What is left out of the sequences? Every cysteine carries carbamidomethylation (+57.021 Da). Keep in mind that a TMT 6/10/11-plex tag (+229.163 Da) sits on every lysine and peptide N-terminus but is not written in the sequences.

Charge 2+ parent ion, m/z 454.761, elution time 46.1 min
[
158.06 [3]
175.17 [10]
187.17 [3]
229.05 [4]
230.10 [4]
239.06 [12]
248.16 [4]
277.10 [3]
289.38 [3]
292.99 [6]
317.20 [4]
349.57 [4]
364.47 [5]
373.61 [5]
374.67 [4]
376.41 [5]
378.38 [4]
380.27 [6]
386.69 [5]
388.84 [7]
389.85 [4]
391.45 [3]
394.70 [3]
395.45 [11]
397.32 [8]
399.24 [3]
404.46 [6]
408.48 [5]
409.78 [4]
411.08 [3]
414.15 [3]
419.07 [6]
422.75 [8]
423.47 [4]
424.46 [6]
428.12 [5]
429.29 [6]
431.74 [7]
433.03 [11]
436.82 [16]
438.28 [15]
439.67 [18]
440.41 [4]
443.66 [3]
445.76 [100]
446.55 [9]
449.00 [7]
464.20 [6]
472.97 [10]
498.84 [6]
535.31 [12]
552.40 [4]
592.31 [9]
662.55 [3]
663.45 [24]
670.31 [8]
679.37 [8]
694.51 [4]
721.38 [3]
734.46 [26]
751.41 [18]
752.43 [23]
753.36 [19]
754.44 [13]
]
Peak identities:
y1 +R 175.17
y5 535.31
b5 663.45
b6 +A 734.46
y6 or b4 592.31
precursor-18(2+) 445.76
Peptide: SGFAAAR
Estimated probability: 0.50
Other possibilities: TGGFAAR [0.40]
The fragments do not clearly separate these candidates.
Observed mass: 907.507 Da

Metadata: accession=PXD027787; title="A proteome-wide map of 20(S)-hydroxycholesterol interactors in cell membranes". Sample: Mus musculus. Experimental condition: strain: NIH3T3; material: cell lysate; extract: biotinylated 20(S)-hydroxycholesterol probe pulldown; method: TMT6plex labelling, real-time search. The protein sample was treated with trypsin for digestion. Method used for fragmentation: CID. Expect fragment mass errors of up to 0.5 m/z.